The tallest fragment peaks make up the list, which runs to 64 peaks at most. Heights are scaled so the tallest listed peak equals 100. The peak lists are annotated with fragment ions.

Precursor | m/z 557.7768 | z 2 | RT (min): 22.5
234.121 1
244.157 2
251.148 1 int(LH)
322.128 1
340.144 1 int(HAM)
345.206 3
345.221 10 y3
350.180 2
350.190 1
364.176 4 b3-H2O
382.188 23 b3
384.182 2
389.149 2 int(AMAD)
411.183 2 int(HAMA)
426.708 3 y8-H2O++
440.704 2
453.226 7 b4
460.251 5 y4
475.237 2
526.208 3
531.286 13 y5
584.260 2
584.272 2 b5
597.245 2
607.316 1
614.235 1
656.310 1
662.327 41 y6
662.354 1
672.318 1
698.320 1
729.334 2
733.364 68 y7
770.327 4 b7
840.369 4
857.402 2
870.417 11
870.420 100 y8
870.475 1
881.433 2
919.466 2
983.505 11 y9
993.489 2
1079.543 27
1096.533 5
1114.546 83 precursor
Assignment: MLHAMADAVR
Estimated probability: 99%
Other possibilities: none found
Elemental formula: C46H79N15O13S2; Calculated monoisotopic mass: 1113.5423 Da; Intensity explained: 81%; Protein match: Phosphomannomutase/phosphoglucomutase (CCNA_02347, A0A0H3CAF5); Position in protein: 239-248; Termini: one end was not made by the enzyme

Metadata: The sample was prepared from Caulobacter vibrioides NA1000. Sample conditions: strain: NA1000; medium: PYE. Proteins were digested with trypsin. The peptides were measured on timsTOF Pro.